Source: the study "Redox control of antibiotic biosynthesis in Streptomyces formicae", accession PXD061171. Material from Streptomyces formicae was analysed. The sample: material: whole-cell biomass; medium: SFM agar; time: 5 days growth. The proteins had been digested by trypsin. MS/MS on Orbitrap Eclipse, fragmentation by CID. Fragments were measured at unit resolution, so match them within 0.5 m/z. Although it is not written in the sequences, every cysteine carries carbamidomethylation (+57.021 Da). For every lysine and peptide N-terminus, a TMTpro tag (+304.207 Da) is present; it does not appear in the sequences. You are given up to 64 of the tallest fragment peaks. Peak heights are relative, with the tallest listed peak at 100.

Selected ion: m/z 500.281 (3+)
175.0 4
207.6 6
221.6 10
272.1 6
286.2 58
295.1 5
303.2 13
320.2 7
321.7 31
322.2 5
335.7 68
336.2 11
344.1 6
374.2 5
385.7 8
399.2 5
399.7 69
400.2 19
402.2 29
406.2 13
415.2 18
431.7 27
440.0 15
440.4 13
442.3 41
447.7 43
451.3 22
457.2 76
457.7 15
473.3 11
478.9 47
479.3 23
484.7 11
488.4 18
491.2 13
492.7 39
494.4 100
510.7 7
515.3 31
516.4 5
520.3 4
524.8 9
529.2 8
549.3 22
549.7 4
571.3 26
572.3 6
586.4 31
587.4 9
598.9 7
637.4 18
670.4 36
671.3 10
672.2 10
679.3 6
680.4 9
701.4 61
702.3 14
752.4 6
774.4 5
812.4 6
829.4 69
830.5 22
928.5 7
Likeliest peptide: HEVQDALVQR, secure
Mods: only the fixed ones
Calculated monoisotopic mass: 1497.8224 Da
Explained intensity: 67%
Backbone bonds with an ion: 9 of 9
Protein: Uncharacterized protein (KY5_6407c, A0A291QJ05)
Precursor neutral mass: 1497.821 Da
Order taken from the database: none
Fragment matches:
mz,ion
175.0,y1
221.6,b1^2
286.2,b2^2 or y2-NH3
303.2,y2
335.7,b3^2
399.7,b4^2
402.2,y3
406.2,y7-H2O^2
415.2,y7^2
442.3,b1
457.2,b5^2
492.7,b6^2
494.4,parent-H2O^3
515.3,y4
516.4,y4 isotope
520.3,y9-H2O^2
529.2,y9^2
549.3,b7^2
571.3,b2
572.3,b2 isotope
586.4,y5
587.4,y5 isotope
598.9,b8^2
670.4,b3
671.3,b3 isotope
701.4,y6
702.3,y6 isotope
812.4,y7-NH3
829.4,y7
830.5,y7 isotope
928.5,y8